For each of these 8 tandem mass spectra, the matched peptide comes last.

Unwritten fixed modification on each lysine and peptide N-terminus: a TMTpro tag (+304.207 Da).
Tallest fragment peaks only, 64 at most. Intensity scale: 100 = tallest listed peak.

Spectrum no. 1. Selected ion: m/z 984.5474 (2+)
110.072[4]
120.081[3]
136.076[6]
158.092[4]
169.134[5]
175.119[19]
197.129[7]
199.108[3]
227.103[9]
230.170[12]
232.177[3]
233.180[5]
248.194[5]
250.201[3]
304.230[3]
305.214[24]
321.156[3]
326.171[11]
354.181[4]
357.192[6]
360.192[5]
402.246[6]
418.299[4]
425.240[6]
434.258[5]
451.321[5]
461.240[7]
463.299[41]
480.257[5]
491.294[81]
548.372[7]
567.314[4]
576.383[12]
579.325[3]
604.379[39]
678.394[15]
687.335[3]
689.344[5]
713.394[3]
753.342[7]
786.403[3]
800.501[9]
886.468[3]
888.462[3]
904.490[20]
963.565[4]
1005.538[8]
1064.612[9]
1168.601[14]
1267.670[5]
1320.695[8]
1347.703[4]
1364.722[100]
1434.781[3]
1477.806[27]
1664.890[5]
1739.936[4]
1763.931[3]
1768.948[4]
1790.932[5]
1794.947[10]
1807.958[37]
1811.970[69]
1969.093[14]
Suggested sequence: WLPVYTPEVVAAYR (near certain, 99%)
Error: -2.0 ppm | Explained intensity: 66% | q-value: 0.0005
Peak assignments: Y immonium (136.076) | y1-17 (158.092) | int. PV-28 (169.134) | y1 (175.119) | int. PV (197.129) | int. TP (199.108) | int. PE (227.103) | tag ion (305.214) | y2-17 (321.156) | int. PEV (326.171) | int. PVY (360.192) | int. PEVV (425.240) | int. PVYT (461.240) | a1 (463.299) | y4 (480.257) | b1 (491.294) | int. PEVVAA (567.314) | a2 (576.383) | y5 (579.325) | b2 (604.379) | y6 (678.394) | int. PVYTPE (687.335) | b4 (800.501) | y8 (904.490) | b5 (963.565) | y9 (1005.538) | b6 (1064.612) | y10 (1168.601) | y11 (1267.670) | y12-17 (1347.703) | y12 (1364.722) | y13 (1477.806)

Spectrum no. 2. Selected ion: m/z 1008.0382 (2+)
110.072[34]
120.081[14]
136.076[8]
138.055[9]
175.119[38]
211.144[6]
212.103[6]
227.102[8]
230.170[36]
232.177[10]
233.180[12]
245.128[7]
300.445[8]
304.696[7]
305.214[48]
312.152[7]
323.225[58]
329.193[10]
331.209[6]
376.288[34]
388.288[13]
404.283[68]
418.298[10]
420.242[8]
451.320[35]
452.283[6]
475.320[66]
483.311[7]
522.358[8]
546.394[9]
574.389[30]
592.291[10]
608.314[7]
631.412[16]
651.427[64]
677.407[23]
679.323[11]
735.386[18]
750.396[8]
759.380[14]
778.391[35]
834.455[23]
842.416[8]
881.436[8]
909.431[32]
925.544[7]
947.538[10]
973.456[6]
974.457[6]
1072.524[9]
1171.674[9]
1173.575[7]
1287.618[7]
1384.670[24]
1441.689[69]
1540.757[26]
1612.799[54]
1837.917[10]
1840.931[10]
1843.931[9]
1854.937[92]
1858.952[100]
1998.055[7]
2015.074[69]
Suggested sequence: VAVGPNTVMSFYNGVR (near certain, 99%)
Error: -0.6 ppm | Explained intensity: 41% | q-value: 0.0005
Peak assignments: F immonium (120.081) | Y immonium (136.076) | y1 (175.119) | tag ion (305.214) | y3 (331.209) | a1 (376.288) | b1 (404.283) | b2 (475.320) | a3 (546.394) | b3 (574.389) | y5 (608.314) | b4 (631.412) | y7 (842.416) | b7-18 (925.544) | y8 (973.456) | y8 isotope (974.457) | y9 (1072.524) | y10 (1173.575) | y11 (1287.618) | y12 (1384.670) | y13 (1441.689) | y14 (1540.757) | precursor (2015.074)

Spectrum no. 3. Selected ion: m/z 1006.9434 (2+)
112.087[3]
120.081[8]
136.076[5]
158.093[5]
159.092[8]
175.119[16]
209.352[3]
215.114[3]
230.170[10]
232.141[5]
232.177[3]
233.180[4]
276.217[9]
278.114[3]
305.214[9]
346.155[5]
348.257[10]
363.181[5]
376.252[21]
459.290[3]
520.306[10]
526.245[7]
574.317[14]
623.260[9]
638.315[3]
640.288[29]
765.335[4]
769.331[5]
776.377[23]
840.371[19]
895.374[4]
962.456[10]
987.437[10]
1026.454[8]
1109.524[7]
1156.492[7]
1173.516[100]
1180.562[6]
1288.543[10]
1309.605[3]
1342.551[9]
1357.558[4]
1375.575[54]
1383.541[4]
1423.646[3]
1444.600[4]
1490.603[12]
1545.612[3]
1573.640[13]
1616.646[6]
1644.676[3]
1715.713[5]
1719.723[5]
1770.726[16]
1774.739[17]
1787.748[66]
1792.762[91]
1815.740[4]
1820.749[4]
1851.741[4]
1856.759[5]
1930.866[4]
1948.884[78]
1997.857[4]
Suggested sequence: AM[Oxidation]DSDWFAENYMGR (near certain, 99%)
Error: -0.3 ppm | Explained intensity: 56% | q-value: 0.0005
Peak assignments: R-17 immonium (112.087) | F immonium (120.081) | Y immonium (136.076) | y1-17 (158.093) | W immonium (159.092) | y1 (175.119) | y2-17 (215.114) | y2 (232.141) | int. NY (278.114) | tag ion (305.214) | y3-17 (346.155) | a1 (348.257) | y3 (363.181) | b1 (376.252) | b2-64 (459.290) | y4 (526.245) | b3-64 (574.317) | y5-17 (623.260) | b3 (638.315) | y5 (640.288) | y6 (769.331) | b5-64 (776.377) | b5 (840.371) | b6-64 (962.456) | y8 (987.437) | b6 (1026.454) | b7-64 (1109.524) | y9-17 (1156.492) | b7 (1173.516) | b8-64 (1180.562) | y10 (1288.543) | b9-64 (1309.605) | y11-18 (1357.558) | y11 (1375.575) | b10-64 (1423.646) | y12 (1490.603) | y13-64 (1573.640) | b13-18 (1820.749)

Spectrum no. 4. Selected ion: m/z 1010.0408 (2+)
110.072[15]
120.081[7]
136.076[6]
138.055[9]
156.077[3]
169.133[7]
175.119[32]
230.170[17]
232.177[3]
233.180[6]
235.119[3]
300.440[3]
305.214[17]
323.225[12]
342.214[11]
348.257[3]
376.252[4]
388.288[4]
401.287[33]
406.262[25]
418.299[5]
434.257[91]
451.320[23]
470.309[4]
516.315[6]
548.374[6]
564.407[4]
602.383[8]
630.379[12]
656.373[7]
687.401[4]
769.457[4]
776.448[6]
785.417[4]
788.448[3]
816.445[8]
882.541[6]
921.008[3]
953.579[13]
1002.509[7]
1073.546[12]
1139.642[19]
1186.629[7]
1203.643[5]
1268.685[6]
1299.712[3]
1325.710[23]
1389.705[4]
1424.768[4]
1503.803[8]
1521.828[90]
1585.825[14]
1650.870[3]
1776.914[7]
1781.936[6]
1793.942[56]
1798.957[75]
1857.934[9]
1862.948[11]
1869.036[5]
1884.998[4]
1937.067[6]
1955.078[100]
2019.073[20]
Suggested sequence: EPVGEGEALLGM[Oxidation]DLLR (near certain, 99%)
Error: -0.4 ppm | Explained intensity: 51% | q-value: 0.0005
Peak assignments: y1 (175.119) | tag ion (305.214) | y3 (401.287) | a1 (406.262) | b1 (434.257) | y4 (516.315) | a3 (602.383) | b3 (630.379) | y6-64 (656.373) | b4 (687.401) | y7-64 (769.457) | a5 (788.448) | b5 (816.445) | y8-64 (882.541) | y9-64 (953.579) | b7 (1002.509) | b8 (1073.546) | y11-64 (1139.642) | b9 (1186.629) | y11 (1203.643) | y12-64 (1268.685) | b10 (1299.712) | y13-64 (1325.710) | y13 (1389.705) | y14-64 (1424.768) | y15-64 (1521.828) | y15 (1585.825) | precursor (2019.073)

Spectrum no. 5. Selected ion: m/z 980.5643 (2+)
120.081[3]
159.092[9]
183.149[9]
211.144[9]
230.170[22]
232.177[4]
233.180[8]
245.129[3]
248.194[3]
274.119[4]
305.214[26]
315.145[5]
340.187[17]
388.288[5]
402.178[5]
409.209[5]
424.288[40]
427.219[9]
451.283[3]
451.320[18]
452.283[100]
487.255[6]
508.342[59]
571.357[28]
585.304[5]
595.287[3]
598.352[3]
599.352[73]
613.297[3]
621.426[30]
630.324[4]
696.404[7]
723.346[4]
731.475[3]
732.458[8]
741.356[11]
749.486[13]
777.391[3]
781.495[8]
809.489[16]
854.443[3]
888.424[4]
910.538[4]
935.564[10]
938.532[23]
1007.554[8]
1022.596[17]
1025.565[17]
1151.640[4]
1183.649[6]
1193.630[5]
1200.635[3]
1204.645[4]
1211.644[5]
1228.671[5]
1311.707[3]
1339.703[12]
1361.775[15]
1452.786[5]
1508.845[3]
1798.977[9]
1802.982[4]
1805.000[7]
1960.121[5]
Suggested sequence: FFPLESWQIGK (near certain, 99%)
Error: +1.3 ppm | Explained intensity: 86% | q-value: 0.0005
Peak assignments: F immonium (120.081) | W immonium (159.092) | int. PL-28 (183.149) | int. PL (211.144) | int. FP (245.129) | int. SW (274.119) | tag ion (305.214) | int. WQ (315.145) | int. PLE (340.187) | int. SWQ (402.178) | a1 (424.288) | int. PLES (427.219) | y1 (451.320) | b1 (452.283) | int. FPLE (487.255) | y2 (508.342) | a2 (571.357) | b2 (599.352) | int. PLESW (613.297) | y3 (621.426) | b3 (696.404) | y4-18 (731.475) | y4-17 (732.458) | int. PLESWQ (741.356) | y4 (749.486) | a4 (781.495) | b4 (809.489) | a5 (910.538) | y5 (935.564) | b5 (938.532) | b6-18 (1007.554) | y6 (1022.596) | b6 (1025.565) | y7 (1151.640) | a7 (1183.649) | b7-18 (1193.630) | b7 (1211.644) | a8 (1311.707) | b8 (1339.703) | y9 (1361.775) | b9 (1452.786) | y10 (1508.845) | precursor (1960.121)

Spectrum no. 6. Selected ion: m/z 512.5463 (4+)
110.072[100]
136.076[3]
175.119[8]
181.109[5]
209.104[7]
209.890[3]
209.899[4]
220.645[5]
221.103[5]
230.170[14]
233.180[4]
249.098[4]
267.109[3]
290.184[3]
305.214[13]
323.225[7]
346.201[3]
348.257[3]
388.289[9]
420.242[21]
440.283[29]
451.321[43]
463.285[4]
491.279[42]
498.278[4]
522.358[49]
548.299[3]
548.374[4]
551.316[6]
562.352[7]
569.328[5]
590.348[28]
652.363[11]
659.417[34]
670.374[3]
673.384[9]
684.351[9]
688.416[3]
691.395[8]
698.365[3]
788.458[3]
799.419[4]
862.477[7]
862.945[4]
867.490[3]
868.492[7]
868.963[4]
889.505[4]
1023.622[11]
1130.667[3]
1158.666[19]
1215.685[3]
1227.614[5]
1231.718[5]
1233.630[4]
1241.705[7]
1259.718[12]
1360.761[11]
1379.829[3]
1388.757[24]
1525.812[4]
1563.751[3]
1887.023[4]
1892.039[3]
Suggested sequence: LLEQGTLAEEHAK (very likely, 95%)
Error: -2.2 ppm | Explained intensity: 49% | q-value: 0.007
Peak assignments: H immonium (110.072) | int. HA-28 (181.109) | int. HA (209.104) | int. EH-18 (249.098) | int. EH (267.109) | tag ion (305.214) | y1 (451.321) | y2 (522.358) | y7^2+ (551.316) | y3 (659.417) | y4 (788.458) | b8 (1130.667) | a9 (1231.718) | b9-18 (1241.705) | b9 (1259.718) | a10 (1360.761) | b10 (1388.757) | b11 (1525.812)

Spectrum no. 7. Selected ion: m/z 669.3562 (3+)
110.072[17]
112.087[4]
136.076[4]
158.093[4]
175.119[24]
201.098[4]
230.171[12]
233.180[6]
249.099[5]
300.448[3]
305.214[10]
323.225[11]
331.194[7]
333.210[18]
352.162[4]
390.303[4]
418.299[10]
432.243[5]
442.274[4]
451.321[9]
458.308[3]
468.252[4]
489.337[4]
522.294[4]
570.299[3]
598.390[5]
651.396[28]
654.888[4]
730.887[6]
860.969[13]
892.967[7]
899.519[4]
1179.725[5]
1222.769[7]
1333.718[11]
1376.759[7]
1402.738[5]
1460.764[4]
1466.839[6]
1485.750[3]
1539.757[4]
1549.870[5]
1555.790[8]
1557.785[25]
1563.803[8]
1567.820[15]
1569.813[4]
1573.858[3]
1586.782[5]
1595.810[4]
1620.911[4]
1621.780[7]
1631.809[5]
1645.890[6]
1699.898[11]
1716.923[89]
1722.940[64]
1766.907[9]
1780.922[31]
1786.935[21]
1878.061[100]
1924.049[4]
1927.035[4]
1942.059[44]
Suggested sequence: LAEKEETGM[Oxidation]AM[Oxidation]R (very likely, 90%)
Error: -0.1 ppm | Explained intensity: 11% | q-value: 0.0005
Peak assignments: R-17 immonium (112.087) | y1-17 (158.093) | y1 (175.119) | tag ion (305.214) | a1 (390.303) | b1 (418.299) | b2 (489.337) | b6^2+ (654.888) | b5 (1179.725) | b8 (1466.839) | b9-64 (1549.870) | b10-64 (1620.911)

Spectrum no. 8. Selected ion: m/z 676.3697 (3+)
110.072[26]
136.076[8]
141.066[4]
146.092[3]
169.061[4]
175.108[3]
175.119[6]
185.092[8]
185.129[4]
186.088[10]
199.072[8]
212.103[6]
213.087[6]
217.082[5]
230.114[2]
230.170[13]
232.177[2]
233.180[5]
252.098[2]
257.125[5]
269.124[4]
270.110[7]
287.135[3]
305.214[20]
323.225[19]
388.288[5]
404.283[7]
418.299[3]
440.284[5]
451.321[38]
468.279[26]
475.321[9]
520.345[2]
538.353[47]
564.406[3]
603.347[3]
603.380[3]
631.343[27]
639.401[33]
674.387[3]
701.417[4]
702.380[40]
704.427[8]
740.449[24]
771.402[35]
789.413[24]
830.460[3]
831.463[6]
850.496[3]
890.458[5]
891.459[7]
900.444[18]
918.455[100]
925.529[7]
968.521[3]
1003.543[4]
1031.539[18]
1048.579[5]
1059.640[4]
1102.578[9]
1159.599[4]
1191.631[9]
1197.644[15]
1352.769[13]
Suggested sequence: YYASEIAGQTTSK (near certain, 99%)
Error: +0.2 ppm | Explained intensity: 72% | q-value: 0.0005
Peak assignments: Y immonium (136.076) | int. IA (185.129) | int. GQ (186.088) | int. SE-18 (199.072) | int. QT-18 (212.103) | int. SE (217.082) | int. QT (230.114) | int. AGQ (257.125) | int. GQT-18 (269.124) | int. GQT (287.135) | tag ion (305.214) | a1 (440.284) | y1 (451.321) | b1 (468.279) | y2-18 (520.345) | y2 (538.353) | a2 (603.347) | b2 (631.343) | y3 (639.401) | a3 (674.387) | b3 (702.380) | y4 (740.449) | b4-18 (771.402) | b4 (789.413) | y5-18 (850.496) | a5 (890.458) | b5-18 (900.444) | b5 (918.455) | y6 (925.529) | a6 (1003.543) | b6 (1031.539) | b7 (1102.578) | b8 (1159.599)

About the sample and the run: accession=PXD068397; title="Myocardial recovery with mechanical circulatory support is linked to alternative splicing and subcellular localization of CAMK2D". Sampled organism(s): Homo sapiens. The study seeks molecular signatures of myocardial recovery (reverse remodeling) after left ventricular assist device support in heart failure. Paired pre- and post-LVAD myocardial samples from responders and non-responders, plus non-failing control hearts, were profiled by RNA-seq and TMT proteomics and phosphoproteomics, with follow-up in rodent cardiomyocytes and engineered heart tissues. Enzyme: trypsin. Instrument of acquisition: Q Exactive HF-X. Multiply charged fragments may be listed at their singly charged m/z, since the data were charge-deconvoluted.